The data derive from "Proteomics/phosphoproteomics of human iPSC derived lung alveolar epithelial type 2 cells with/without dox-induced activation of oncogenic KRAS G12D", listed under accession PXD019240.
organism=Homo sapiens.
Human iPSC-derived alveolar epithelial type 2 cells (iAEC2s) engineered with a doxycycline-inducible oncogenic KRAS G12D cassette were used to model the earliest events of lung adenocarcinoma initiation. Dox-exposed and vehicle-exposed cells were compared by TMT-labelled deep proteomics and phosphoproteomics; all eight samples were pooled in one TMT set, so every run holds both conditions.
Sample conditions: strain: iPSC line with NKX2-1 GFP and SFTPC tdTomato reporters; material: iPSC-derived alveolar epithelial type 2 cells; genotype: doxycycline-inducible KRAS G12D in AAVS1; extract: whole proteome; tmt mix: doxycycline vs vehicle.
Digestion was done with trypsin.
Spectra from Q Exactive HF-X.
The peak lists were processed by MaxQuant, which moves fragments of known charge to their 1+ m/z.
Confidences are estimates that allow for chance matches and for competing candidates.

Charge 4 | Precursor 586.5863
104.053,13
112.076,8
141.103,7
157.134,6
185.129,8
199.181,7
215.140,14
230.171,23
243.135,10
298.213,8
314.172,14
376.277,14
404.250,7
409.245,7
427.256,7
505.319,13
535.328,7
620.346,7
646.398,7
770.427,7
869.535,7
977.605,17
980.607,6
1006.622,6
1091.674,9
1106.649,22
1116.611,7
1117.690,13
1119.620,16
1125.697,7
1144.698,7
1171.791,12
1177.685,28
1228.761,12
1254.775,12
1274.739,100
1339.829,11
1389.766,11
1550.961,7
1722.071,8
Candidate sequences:
1. ELAILLGMLDPAEK[+229.1629]DEK[+229.1629]: 99%
Mods: a TMT 6/10/11-plex tag on K14 and a TMT 6/10/11-plex tag on K17; Formula: C99[13C]8H181N21[15N]2O32S; Monoisotopic mass: 2342.3173 Da; Explained intensity: 64%; Bond coverage: 11 of 16; Precursor neutral mass: 2342.316 Da
Labelled peaks: 104.053 imm. M; 157.134 int LA-CO; 185.129 int LA; 215.140 a2; 230.171 intact tag; 243.135 b2; 298.213 int LAI; 314.172 b3; 376.277 y1; 409.245 b4-H2O; 427.256 b4; 505.319 y2; 620.346 y3; 770.427 int PAEK[+229.1629]D; 977.605 y4; 1106.649 y5; 1177.685 y6; 1274.739 y7; 1389.766 y8